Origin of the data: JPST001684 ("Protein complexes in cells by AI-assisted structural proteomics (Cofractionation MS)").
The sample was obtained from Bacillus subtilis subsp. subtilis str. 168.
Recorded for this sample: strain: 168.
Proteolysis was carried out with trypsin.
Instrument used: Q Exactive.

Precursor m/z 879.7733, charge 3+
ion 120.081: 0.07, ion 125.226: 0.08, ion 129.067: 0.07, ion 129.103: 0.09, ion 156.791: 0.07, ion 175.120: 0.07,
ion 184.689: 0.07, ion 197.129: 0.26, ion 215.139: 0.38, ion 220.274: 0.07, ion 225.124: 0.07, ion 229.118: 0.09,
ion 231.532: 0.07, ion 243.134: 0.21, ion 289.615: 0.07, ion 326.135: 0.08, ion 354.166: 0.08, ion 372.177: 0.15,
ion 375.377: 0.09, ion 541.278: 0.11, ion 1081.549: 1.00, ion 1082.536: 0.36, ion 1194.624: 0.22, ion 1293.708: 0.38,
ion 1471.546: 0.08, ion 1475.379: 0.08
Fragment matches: 175.120 (y1); 215.139 (a2); 225.124 (b2-H2O); 229.118 (internal EV); 243.134 (b2); 354.166 (b3-H2O); 372.177 (b3); 541.278 (y9^2); 1081.549 (y9); 1194.624 (y10); 1293.708 (y11)
Call: EIEVDAVSDGETVVIPGIMEHIER - probable
Modified residues: none; Precursor mass error: -0.9 ppm; Intensity explained: 63%; Bond coverage: 6 of 23; Protein's organism: Bacillus subtilis